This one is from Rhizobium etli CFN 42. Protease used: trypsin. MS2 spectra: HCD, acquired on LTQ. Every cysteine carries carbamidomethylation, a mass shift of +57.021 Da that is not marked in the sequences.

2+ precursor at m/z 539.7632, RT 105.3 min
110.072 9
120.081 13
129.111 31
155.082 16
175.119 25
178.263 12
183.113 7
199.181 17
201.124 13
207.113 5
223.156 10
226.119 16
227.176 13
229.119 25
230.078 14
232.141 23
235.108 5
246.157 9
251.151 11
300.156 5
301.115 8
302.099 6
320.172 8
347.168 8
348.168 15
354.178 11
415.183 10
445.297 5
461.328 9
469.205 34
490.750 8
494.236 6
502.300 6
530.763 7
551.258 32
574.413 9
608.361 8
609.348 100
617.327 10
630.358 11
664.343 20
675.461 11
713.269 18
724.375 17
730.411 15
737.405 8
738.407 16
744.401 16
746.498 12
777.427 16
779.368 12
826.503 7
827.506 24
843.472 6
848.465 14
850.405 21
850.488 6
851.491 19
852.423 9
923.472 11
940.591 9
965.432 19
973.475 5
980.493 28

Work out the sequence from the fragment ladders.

With m/z 539.7632 and charge 2+, the precursor has a neutral mass of 1077.512 Da.

We read the y series from the C-terminus, starting from water plus a proton (19.018):
y1 175.119: +156.101 = R
y2 232.141: +57.022 = G
y3 347.168: +115.027 = perhaps D
y4 494.236: +147.068 = F
y5 551.258: +57.022 = G
y6 664.343: +113.085 = L/I
y7 779.368: +115.025 = D
y8 850.405: +71.037 = A
y9 965.432: +115.027 = D
Between the last y ion and the whole peptide (MH+): 113.09 = L/I

Beginning at a proton (1.007), read the b ions from the N-terminus:
b2 229.119: +228.112 = possibly D + L/I, or E + V, or M + P (order not shown)
b3 300.156: +71.037 = A
b4 415.183: +115.027 = D

Sequence with mass gaps: LDADLGF[gap 115.027]GR. Any L could be I.

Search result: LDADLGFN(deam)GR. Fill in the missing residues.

- N(deam): calculated 115.027, observed 115.027
Peptide mass: 1077.509 Da (calculated).

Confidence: 0.99
Identified fragments: 175.119 is y1; 232.141 is y2; 347.168 is y3; 494.236 is y4; 551.258 is y5; 664.343 is y6; 779.368 is y7; 850.405 is y8; 965.432 is y9; 229.119 is b2; 300.156 is b3; 415.183 is b4; 201.124 is a2; 530.763 is precursor-H2O 2+; 302.099 is DAD internal; 120.081 is imm F